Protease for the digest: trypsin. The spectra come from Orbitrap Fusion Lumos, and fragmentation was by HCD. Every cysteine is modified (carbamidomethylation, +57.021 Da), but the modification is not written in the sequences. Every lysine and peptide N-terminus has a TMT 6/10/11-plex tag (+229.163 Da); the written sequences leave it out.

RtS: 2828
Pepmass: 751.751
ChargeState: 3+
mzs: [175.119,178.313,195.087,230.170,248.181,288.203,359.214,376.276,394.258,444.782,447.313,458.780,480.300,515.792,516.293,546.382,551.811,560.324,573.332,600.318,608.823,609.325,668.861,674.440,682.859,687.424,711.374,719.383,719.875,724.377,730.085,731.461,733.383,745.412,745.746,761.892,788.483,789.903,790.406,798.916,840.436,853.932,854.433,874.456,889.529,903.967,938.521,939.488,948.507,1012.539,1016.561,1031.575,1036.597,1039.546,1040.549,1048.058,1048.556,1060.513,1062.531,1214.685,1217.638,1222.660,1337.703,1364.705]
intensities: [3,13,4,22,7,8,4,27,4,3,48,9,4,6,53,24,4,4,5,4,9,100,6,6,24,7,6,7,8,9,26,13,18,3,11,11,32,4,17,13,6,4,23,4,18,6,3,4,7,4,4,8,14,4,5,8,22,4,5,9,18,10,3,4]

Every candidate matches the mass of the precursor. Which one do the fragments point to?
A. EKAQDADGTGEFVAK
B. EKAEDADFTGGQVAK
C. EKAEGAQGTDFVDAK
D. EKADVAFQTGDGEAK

B fits best.

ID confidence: 0.99
Matched peaks:
ion	m/z
tag ion	230.17
b(1)	359.21
y(1)	376.28
b(3) 2+	394.26
y(2)	447.31
b(4) 2+	458.78
b(5) 2+	516.29
y(3)	546.38
b(6) 2+	551.81
b(7)-H2O 2+	600.32
b(7) 2+	609.33
y(4)	674.44
b(8) 2+	682.86
b(9)-H2O 2+	724.38
y(5)	731.46
b(9) 2+	733.38
p-H2O 3+	745.75
b(10) 2+	761.89
y(6)	788.48
b(11) 2+	790.41
b(12) 2+	854.43
y(7)	889.53
b(13) 2+	903.97
b(14) 2+	939.49
b(5)	1031.58
y(8)	1036.60
b(7)	1217.64
y(10)	1222.66
b(8)	1364.71